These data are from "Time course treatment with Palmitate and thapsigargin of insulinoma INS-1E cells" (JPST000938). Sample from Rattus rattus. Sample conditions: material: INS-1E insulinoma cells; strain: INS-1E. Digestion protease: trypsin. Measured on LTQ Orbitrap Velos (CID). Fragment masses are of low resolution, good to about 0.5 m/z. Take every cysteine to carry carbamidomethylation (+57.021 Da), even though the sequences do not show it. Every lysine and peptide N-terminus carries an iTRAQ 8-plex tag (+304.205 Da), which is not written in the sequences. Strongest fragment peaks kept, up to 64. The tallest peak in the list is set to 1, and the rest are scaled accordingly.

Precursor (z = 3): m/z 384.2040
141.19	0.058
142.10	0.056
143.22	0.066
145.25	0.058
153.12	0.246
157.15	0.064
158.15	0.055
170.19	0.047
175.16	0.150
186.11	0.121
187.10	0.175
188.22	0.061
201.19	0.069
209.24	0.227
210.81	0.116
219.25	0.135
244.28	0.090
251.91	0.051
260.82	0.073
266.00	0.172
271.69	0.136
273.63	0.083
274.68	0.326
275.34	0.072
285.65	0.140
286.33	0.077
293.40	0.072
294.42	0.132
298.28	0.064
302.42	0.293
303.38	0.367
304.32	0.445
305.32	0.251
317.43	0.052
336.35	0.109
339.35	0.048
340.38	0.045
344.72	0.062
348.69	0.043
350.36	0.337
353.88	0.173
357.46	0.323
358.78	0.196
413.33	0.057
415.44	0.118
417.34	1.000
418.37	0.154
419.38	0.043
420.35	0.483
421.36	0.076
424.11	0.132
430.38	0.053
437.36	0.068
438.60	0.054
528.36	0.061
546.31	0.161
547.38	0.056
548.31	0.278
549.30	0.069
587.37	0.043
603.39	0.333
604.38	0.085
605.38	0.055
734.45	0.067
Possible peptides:
- DQGELER (0.99)
Modified residues: only the fixed ones
Molecular formula: C40[13C]7H79N14[15N]O18
Calculated mass: 1149.5933 Da
Precursor mass error: -2.7 ppm
Stretches of unproven order: none
Peak labels:
157.15  y1-H2O
175.16  y1
209.24  y3++
210.81  b1++
273.63  y4++
274.68  b2++
302.42  y5++
303.38  b3++
304.32  y2
358.78  b4-H2O++
415.44  b5-H2O++
417.34  y3
418.37  y3 M+1
420.35  b1
421.36  b1 M+1
528.36  y4-H2O
546.31  y4
547.38  y4 M+1
548.31  b2
549.30  b2 M+1
587.37  b3-H2O
603.39  y5
604.38  y5 M+1
734.45  b4